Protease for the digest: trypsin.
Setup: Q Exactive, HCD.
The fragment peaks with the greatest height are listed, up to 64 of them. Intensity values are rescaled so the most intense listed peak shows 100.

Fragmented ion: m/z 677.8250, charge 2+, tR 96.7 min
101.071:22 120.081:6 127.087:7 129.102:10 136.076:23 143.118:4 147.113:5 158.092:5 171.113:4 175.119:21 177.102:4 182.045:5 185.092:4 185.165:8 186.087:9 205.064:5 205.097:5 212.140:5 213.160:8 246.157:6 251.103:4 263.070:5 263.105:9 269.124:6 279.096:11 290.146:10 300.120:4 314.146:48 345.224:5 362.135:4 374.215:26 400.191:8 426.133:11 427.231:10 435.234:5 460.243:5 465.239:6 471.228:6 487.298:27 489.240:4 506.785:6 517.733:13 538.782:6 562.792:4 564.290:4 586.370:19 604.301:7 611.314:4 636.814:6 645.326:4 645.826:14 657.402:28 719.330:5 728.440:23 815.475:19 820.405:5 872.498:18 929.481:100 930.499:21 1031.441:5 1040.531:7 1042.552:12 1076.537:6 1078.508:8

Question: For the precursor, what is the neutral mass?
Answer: The neutral mass is 1353.635 Da, from (m/z − 1.00728) × 2.

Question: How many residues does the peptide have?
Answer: A total of 14 residues.

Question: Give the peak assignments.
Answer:
m/z 175.119: y1
m/z 246.157: y2
m/z 374.215: y4
m/z 487.298: y5
m/z 586.370: y6
m/z 657.402: y7
m/z 728.440: y8
m/z 815.475: y9
m/z 872.498: y10
m/z 1076.537: y12
m/z 538.782: y12++
m/z 279.096: b2
m/z 426.133: b3
m/z 158.092: y1-NH3
m/z 362.135: b3-CH4SO
m/z 251.103: a2
m/z 645.826: precursor-CH4SO++
m/z 136.076: imm. Y

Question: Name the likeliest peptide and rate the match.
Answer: YDM(ox)GGSAAVLGAAR
Est. probability: 0.99

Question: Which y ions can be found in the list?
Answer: y1, y2, y4, y5, y6, y7, y8, y9, y10 and y12.